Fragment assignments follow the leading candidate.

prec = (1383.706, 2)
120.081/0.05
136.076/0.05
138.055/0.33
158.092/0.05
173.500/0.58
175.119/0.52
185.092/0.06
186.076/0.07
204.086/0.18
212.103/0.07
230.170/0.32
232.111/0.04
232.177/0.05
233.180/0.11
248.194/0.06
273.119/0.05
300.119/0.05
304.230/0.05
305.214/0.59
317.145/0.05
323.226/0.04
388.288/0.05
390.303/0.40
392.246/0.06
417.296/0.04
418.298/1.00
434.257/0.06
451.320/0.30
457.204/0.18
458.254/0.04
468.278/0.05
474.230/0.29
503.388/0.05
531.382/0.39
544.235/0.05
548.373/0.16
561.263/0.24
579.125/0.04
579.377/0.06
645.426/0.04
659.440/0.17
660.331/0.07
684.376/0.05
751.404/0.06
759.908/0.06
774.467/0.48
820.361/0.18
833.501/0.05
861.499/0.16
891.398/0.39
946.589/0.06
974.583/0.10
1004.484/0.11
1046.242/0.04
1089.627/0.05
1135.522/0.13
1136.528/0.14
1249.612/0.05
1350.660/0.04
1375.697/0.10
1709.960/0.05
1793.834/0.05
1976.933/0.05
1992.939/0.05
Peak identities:
y1	175.12
y4	474.23
y5	561.26
y6	660.33
y7	820.36
y8	891.40
y9	1004.48
y10	1135.52
y19	1992.94
b1	418.30
b2	531.38
b3	659.44
b4	774.47
b5	861.50
b6	974.58
y1-NH3	158.09
y2-NH3	273.12
y4-NH3	457.20
y5-NH3	544.24
a1	390.30
a2	503.39
a5	833.50
a6	946.59
internal-SP	185.09
internal-PSD	300.12
internal-SQT	317.15
tag ion	305.21
y10 13C	1136.53
Candidates:
- (tmtpro)-LLQDSLGGNSQTIMIAC(cam)VSPSDR (confidence 99%)
Mods: a TMTpro tag on the N-terminus and carbamidomethylation on C17
Monoisotopic mass: 2765.4013 Da
Intensity explained: 63%
Bonds covered: 14 of 22
Neutral mass: 2765.397 Da
Stretches of unproven order: G7-I13, P20-D22

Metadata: The sample analysed here came from Rattus norvegicus. Sample conditions: material: whole brain. The sample was digested using trypsin. Spectra were acquired by HCD fragmentation; the instrument was Orbitrap Fusion.